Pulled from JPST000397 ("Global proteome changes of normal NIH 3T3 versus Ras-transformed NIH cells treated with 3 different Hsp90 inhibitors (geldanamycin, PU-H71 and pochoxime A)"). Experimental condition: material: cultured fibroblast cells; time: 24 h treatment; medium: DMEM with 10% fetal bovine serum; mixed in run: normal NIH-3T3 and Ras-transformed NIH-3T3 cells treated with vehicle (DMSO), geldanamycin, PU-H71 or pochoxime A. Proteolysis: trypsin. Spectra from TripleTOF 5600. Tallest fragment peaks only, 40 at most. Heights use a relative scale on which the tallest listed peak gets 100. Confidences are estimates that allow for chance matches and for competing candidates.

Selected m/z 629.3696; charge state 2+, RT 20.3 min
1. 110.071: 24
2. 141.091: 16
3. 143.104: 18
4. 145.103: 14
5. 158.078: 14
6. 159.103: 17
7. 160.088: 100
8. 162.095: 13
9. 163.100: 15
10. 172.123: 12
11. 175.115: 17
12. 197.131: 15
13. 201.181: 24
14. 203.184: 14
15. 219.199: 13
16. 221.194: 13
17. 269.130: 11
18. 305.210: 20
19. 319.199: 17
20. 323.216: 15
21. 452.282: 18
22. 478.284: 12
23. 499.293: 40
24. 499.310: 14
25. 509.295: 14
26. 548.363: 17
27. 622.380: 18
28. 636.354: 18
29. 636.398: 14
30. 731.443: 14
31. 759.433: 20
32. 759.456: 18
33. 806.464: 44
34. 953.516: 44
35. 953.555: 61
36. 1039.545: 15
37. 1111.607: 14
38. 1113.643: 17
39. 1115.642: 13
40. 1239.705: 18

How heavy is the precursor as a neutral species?
1256.725 Da. Working: subtract the proton mass 1.00728 from the m/z, then multiply by 2.

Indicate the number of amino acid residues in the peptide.
9 residues.

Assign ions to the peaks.
- 110.07: immonium H
- 175.12: y1
- 305.21: intact tag
- 452.28: b1
- 478.28: b6(2+)
- 499.29: y5
- 509.30: b2
- 622.38: b3
- 636.35: y6
- 731.44: a4
- 759.46: b4
- 806.46: y8

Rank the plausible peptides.
[iTRAQ8plex]-FGIHPVAGR (high)

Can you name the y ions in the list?
y1, y5, y6 and y8.